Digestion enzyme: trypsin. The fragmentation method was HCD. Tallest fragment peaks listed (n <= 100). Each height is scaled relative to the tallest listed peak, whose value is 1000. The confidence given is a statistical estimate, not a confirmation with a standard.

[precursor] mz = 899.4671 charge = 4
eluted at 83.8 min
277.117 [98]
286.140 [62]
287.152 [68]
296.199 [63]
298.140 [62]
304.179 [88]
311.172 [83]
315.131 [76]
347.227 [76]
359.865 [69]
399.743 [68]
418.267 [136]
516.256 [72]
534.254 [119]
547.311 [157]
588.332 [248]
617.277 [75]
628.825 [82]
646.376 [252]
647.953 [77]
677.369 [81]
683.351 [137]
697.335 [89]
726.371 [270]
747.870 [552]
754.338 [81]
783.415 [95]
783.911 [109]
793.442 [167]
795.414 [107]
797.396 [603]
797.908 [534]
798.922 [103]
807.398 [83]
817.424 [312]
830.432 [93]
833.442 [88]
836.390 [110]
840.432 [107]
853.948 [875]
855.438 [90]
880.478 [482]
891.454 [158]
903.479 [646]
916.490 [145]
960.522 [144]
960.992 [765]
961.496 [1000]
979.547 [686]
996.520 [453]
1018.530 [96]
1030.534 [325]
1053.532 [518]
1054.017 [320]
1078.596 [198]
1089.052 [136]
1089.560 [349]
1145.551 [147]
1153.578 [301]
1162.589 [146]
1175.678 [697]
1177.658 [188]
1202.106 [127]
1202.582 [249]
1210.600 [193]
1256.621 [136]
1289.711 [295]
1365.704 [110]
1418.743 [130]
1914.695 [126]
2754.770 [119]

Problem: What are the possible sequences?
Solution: {"FRPSTVEVNPTHEVLVDANAENPVVSFVEALSK": 0.99}

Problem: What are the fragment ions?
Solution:
961.50  b(17)²⁺+i
853.95  b(15)²⁺
960.99  b(17)²⁺
1175.68  y(11)
979.55  y(9)
903.48  b(16)²⁺
797.40  b(14)²⁺
747.87  b(13)²⁺
1053.53  b(19)²⁺
880.48  y(8)
996.52  b(18)²⁺
1089.56  b(20)²⁺+i
1030.53  b(9)
817.42  b(7)
1153.58  b(21)²⁺
1289.71  y(12)
726.37  b(20)³⁺
646.38  y(6)
588.33  y(11)²⁺
1078.60  y(10)
1210.60  b(22)²⁺
793.44  y(7)
547.31  y(5)
916.49  b(8)
683.35  b(12)²⁺
1089.05  b(20)²⁺
418.27  y(4)
1418.74  y(13)
1202.11  b(22)-NH3²⁺
1365.70  b(12)
304.18  b(2)
807.40  b(22)³⁺
311.17  int(VNP)
315.13  int(NAE)
347.23  y(3)
287.15  b(2)-NH3
296.20  int(PVV)
286.14  int(PST)